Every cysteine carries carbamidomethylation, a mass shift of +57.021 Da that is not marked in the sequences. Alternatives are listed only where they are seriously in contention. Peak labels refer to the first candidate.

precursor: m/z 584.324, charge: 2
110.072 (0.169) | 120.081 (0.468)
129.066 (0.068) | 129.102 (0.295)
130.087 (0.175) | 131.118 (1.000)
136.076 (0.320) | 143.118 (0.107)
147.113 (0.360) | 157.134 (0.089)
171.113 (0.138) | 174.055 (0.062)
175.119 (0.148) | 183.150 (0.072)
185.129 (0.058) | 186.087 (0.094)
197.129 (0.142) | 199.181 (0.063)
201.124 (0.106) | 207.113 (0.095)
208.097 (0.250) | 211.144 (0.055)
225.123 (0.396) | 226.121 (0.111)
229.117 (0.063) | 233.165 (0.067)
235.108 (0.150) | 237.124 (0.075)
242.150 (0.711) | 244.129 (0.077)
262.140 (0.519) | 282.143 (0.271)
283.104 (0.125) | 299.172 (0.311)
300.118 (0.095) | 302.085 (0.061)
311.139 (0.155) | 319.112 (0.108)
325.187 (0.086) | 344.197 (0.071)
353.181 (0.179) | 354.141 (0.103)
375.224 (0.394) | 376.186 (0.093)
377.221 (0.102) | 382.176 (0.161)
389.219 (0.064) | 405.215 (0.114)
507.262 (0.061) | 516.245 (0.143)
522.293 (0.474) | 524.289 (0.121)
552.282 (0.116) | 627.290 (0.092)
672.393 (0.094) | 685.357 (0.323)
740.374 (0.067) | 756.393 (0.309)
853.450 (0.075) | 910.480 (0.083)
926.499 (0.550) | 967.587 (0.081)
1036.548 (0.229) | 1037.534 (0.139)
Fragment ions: 147.113 y1; 262.140 y2; 375.224 y3; 522.293 y4; 685.357 y5; 756.393 y6; 926.499 y8; 242.150 b2; 299.172 b3; 129.102 y1-H2O; 130.087 y1-NH3; 244.129 y2-H2O; 1036.548 y9-H2O; 1037.534 y9-NH3; 225.123 b2-NH3; 282.143 b3-NH3; 143.118 int(GL-CO); 157.134 int(LA-CO); 171.113 int(GL); 185.129 int(LA); 186.087 int(QG); 201.124 int(LD-CO); 207.113 int(AY-CO); 229.117 int(LD); 235.108 int(AY); 311.139 int(YF); 376.186 int(FLD); 382.176 int(AYF); 405.215 int(GLAY); 120.081 immonium F; 136.076 immonium Y
Proposed peptide: LQGLAYFLDK
ID confidence: secure
Alternatives: -
Elemental formula: C56H86N12O15
Monoisotopic mass: 1166.6336 Da
Share of listed intensity explained: 65%
Bond coverage: 8 of 9
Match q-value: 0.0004

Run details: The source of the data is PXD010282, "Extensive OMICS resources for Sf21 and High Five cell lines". The study covers Spodoptera frugiperda and Trichoplusia ni. Conditions of this sample: strain: Sf21; material: cells; extract: tryptic peptides, high pH reversed-phase prefractionated; method: MaxQuant Andromeda peak list, HCD FTMS. enzyme=trypsin. The peak lists were processed by MaxQuant, which moves fragments of known charge to their 1+ m/z.